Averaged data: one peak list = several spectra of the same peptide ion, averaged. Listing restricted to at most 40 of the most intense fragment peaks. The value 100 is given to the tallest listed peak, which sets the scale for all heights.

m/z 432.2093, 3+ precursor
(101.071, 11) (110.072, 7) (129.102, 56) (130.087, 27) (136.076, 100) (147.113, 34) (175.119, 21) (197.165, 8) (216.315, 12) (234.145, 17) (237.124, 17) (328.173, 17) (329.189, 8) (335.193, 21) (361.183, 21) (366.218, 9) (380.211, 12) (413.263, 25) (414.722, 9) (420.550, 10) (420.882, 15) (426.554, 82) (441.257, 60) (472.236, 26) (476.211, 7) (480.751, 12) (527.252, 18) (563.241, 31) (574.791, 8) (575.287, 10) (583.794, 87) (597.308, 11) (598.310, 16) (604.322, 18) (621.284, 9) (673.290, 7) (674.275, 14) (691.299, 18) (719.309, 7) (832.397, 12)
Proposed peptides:
1) RGNIYQSDGER	0.99
Mods: none
Intensity explained: 38%
Residues whose order the peaks leave open: R1-N3, G9-E10
Peak labels: 101.071 immonium Q | 136.076 immonium Y | 175.119 y1 | 328.173 b3 | 361.183 y3 | 413.263 a4 | 441.257 b4 | 476.211 y4 | 563.241 y5 | 604.322 b5 | 673.290 y6-H2O | 674.275 y6-NH3 | 691.299 y6

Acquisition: This one is from Escherichia coli. The data were collected using HCD fragmentation.